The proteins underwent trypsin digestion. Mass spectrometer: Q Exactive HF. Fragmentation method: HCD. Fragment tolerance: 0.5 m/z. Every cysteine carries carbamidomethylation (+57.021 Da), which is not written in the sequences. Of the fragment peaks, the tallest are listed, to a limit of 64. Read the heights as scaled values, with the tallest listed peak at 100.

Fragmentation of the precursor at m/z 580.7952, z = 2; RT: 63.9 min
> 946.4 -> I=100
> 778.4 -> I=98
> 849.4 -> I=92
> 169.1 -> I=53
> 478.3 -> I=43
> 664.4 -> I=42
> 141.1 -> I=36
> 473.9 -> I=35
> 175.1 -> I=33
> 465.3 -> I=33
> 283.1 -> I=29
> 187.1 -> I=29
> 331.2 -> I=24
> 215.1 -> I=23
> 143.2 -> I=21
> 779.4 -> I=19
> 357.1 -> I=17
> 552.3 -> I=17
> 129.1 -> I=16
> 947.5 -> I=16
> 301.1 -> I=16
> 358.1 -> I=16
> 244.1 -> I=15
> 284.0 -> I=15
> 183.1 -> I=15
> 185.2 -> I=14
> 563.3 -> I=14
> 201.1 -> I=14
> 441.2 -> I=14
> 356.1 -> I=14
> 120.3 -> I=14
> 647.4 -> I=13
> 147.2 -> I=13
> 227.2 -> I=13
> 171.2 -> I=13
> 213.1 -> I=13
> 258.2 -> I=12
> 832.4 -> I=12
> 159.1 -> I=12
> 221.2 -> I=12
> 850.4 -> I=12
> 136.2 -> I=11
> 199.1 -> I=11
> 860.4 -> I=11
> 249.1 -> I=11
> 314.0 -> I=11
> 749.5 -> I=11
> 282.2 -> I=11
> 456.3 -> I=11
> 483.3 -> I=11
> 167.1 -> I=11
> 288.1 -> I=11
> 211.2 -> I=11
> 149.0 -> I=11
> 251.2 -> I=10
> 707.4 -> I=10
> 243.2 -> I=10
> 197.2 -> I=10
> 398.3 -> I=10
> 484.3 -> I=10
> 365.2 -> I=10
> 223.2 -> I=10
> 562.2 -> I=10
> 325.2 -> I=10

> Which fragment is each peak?
y1	175.1
y3	331.2
y4	478.3
y5	664.4
y6	778.4
y7	849.4
y8	946.4
y8++	473.9
b2	215.1
y5-NH3	647.4
y7-NH3	832.4
b4-H2O	365.2
a2	187.1
W immonium	159.1
y6 M+1	779.4
y7 M+1	850.4
y8 M+1	947.5

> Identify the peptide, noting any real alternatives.
VDPANWFGVR (0.99)

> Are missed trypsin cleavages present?
The peptide contains none.